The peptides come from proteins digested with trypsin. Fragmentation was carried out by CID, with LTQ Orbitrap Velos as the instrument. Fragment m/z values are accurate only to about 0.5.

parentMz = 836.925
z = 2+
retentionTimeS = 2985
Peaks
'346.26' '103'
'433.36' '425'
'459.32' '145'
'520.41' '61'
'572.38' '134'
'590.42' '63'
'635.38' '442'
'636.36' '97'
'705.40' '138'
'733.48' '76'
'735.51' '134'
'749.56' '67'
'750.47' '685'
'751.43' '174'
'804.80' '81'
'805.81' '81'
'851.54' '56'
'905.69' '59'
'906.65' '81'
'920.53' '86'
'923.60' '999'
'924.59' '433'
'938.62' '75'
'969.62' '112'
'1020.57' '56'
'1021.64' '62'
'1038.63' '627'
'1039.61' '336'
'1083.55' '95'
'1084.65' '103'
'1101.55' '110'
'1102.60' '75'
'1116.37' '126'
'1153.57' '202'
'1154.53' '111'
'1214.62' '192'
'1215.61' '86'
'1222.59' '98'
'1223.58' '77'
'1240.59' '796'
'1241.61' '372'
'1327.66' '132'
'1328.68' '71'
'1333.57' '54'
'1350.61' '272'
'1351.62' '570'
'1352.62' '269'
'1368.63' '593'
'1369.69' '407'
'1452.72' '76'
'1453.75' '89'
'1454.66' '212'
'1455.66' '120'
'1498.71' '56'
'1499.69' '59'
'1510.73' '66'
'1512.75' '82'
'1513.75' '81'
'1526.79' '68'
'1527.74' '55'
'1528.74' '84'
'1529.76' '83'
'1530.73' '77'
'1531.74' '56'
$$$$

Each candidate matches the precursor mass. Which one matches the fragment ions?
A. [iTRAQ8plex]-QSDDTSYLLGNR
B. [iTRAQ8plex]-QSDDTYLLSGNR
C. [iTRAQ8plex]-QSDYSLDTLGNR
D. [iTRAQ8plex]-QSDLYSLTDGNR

A.

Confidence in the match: 0.99
Fragment annotation: 923.60 = y8; 1240.59 = y11; 750.47 = b4; 1038.63 = y9; 635.38 = b3; 924.59 = y8 iso1; 433.36 = b1; 1241.61 = y11 iso1; 1039.61 = y9 iso1; 1153.57 = y10; 1214.62 = b8; 751.43 = b4 iso1; 459.32 = y4; 572.38 = y5; 735.51 = y6; 1327.66 = b9; 1154.53 = y10 iso1; 1101.55 = b7; 346.26 = y3; 1222.59 = y11-H2O; 636.36 = b3 iso1; 1083.55 = b7-H2O; 1215.61 = b8 iso1; 920.53 = b6-H2O; 733.48 = b4-NH3; 938.62 = b6; 1102.60 = b7 iso1; 1328.68 = b9 iso1; 1021.64 = y9-NH3; 520.41 = b2; 1499.69 = b11 iso1; 851.54 = b5; 1020.57 = y9-H2O; 1498.71 = b11